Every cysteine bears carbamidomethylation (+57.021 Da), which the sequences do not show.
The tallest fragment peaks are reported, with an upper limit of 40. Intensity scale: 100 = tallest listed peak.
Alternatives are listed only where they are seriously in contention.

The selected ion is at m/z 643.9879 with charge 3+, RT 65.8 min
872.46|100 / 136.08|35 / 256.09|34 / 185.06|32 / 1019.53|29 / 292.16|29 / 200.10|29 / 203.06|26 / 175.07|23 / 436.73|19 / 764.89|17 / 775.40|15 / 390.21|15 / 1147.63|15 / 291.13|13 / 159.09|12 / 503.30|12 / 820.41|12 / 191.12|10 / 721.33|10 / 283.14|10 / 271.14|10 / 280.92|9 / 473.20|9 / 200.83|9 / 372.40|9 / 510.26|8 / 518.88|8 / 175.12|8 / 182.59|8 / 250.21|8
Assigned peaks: y3 390.21, y4 503.30, y7 775.40, y8 872.46, y8++ 436.73, y9 1019.53, y9++ 510.26, y10 1147.63, y13++ 764.89, b2 203.06, b5 473.20, y14-NH3++ 820.41, b2-H2O 185.06, b3-H2O 256.09, a2 175.07, int. AQ 200.10, int. AQA 271.14, int. YK 292.16, immonium Y 136.08, immonium W 159.09
Shortlist:
1. DSAQAFYKFPGSQLGWK (confidence 0.99)
Mods: none
Molecular formula: C91H128N22O25
Calculated monoisotopic mass: 1928.9421 Da
Bond coverage: 9 of 16
From protein: Peptidase metallopeptidase domain-containing protein (ASPBRDRAFT_36076, A0A1L9UZ32)
Protein positions: 249-265
Taxon: Aspergillus brasiliensis
Observed mass: 1928.942 Da

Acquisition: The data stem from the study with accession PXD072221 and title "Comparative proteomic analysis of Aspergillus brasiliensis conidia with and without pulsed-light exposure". Sampled organism(s): Aspergillus brasiliensis CBS 101740. Experimental condition: strain: CBS 101740; material: conidia; treatment: pulsed light; dose: 1.24 J/cm2. The digest was prepared with trypsin. MS instrument: Q Exactive HF.